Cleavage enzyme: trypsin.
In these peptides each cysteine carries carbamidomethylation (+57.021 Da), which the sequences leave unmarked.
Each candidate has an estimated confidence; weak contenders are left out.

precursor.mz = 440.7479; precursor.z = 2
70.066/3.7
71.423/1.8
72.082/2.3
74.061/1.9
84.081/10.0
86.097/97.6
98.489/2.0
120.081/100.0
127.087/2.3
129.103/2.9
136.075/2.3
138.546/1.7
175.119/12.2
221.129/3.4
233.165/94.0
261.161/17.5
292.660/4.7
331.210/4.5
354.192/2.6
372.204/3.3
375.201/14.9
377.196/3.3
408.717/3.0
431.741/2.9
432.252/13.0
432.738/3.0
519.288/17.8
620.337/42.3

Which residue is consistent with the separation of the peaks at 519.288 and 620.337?
The gap amounts to 101.049; the matching residue is threonine (T) at residue mass 101.048.

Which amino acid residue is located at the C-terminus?
Arginine [R].

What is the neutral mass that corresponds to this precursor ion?
Neutral mass: 879.481 Da; formula: (m/z − 1.00728) × 2.

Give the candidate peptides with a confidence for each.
{"LFTSTGVR": "99%"}

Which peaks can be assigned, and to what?
- 72.082: Imm-V
- 74.061: Imm-T
- 86.097: Imm-L/I
- 120.081: Imm-F
- 175.119: y1
- 233.165: a2
- 261.161: b2
- 331.210: y3
- 375.201: y7-H2O++
- 431.741: prec-H2O++
- 432.252: y4
- 519.288: y5
- 620.337: y6

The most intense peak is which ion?
At m/z 120.081: Imm-F, corresponding to the immonium ion of phenylalanine.